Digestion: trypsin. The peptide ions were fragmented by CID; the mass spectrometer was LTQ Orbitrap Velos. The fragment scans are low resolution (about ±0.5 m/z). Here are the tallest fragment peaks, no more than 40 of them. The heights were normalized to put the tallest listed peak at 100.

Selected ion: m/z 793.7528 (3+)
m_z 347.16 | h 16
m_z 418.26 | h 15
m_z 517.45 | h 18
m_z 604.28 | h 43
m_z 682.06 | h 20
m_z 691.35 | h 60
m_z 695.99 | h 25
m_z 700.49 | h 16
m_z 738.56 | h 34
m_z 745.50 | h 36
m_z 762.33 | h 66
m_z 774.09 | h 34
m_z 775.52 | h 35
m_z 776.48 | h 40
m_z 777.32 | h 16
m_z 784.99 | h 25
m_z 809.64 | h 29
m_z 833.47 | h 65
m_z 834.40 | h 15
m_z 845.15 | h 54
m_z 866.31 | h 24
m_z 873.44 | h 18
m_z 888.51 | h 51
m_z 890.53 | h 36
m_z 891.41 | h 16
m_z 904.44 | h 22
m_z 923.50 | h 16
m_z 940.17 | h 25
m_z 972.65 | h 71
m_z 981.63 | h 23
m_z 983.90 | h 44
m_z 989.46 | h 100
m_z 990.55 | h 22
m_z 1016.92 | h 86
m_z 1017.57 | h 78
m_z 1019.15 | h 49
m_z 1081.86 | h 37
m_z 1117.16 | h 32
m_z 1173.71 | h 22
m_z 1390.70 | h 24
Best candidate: DNIASFELVPYILAAASSVAEAK, 0.99
Calculated mass: 2378.2369 Da
Explained intensity: 88%
Residues whose order the peaks leave open: D1-I3, E7-L8, P10-I12
Marked peaks:
mz,ion
347.16,y3
418.26,y4
517.45,y5
604.28,y6
682.06,b12^2+
691.35,y7
695.99,y14^2+
738.56,b13^2+
745.50,y15^2+
762.33,y8
774.09,b14^2+
809.64,b15^2+
833.47,y9
834.40,y9 isotope
845.15,b16^2+
866.31,y17^2+
873.44,b8-NH3
888.51,b17^2+
890.53,b8
891.41,b8 isotope
904.44,y10
940.17,y18^2+
972.65,b19-H2O^2+
981.63,b19^2+
983.90,y19^2+
989.46,b9
990.55,b9 isotope
1016.92,b20^2+
1017.57,y11
1019.15,y20^2+
1081.86,b21^2+
1117.16,b22^2+
1390.70,y14